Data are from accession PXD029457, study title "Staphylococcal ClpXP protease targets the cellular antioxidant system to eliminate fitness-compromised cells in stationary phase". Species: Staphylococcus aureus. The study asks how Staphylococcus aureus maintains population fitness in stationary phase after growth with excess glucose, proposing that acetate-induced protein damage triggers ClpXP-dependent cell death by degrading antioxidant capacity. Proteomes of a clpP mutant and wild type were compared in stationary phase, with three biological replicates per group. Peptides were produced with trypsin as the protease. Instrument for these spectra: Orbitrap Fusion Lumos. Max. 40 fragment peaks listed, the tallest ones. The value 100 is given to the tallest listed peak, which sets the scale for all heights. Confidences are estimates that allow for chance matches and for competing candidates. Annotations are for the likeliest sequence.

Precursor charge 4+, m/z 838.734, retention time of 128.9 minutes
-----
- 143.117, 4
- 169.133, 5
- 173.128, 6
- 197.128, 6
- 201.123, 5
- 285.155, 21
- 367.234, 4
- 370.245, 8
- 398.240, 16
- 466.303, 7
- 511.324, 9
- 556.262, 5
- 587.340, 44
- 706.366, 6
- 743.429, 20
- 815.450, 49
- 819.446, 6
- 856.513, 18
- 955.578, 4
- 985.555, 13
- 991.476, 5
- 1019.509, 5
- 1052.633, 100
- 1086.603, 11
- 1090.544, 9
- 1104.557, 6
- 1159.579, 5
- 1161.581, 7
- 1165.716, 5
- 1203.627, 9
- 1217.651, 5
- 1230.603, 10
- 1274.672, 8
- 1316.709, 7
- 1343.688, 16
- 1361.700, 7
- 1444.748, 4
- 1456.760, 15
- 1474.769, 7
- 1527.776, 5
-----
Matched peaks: {"143.117": "a2", "169.133": "internal PV-CO", "173.128": "internal SL-CO", "197.128": "internal PV", "201.123": "internal SL", "285.155": "b3", "367.234": "internal PVIG", "370.245": "a4", "398.240": "b4", "466.303": "internal PVIGV", "511.324": "b5", "587.340": "y5", "743.429": "y7", "856.513": "y8", "955.578": "y9", "985.555": "y31+++", "1052.633": "y10", "1165.716": "y11"}
Best match: GINIIIAGAGGAAHLPGMVASLTTLPVIGVPIETK - 90%
Chemical formula: C152H259N39O43S; Calculated mass: 3350.9000 Da; Explained intensity: 59%; Bonds covered: 9 of 34; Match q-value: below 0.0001; Organism: Staphylococcus aureus; Measured neutral mass: 3350.907 Da; Order not shown by the fragments: G1-N3, I6-T24, G29-V30, P31-K35